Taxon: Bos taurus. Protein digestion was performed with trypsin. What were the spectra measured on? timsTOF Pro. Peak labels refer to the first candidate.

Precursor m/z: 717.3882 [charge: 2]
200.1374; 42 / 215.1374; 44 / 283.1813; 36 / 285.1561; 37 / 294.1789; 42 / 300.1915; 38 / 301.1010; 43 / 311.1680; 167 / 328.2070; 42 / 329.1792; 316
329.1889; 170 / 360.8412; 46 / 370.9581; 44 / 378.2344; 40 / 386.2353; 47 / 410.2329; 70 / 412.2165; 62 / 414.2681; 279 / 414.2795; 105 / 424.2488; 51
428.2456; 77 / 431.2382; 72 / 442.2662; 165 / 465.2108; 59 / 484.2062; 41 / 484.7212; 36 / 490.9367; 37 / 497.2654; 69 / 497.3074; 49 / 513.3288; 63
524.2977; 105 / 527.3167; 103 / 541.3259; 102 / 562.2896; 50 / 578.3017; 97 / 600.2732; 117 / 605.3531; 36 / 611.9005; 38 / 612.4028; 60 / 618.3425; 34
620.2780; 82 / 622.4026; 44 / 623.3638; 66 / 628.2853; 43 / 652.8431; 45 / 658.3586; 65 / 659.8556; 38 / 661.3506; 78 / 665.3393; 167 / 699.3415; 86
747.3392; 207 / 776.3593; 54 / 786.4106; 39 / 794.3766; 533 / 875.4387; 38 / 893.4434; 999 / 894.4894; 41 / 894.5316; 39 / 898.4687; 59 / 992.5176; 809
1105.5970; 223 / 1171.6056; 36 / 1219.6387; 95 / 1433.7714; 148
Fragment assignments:
m/z 294.1789: y2
m/z 431.2382: y3
m/z 578.3017: y4
m/z 665.3393: y5
m/z 794.3766: y6
m/z 893.4434: y7
m/z 992.5176: y8
m/z 1105.5970: y9
m/z 1219.6387: y10
m/z 215.1374: b2
m/z 329.1792: b3
m/z 442.2662: b4
m/z 541.3259: b5
m/z 776.3593: y6-H2O
m/z 875.4387: y7-H2O
m/z 311.1680: b3-H2O
m/z 424.2488: b4-H2O
m/z 524.2977: b5-NH3
m/z 562.2896: b10-NH3++
m/z 414.2681: a4
m/z 1433.7714: precursor
m/z 428.2456: internal TNLV
Putative peptide: LTNLVVESFHFK
Chance of being right: 0.99
Calculated mass: 1432.7715 Da
Cleavages seen: 9 of 11
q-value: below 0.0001
Protein's organism: Bos taurus
Order not shown by the fragments: L1-T2, F11-K12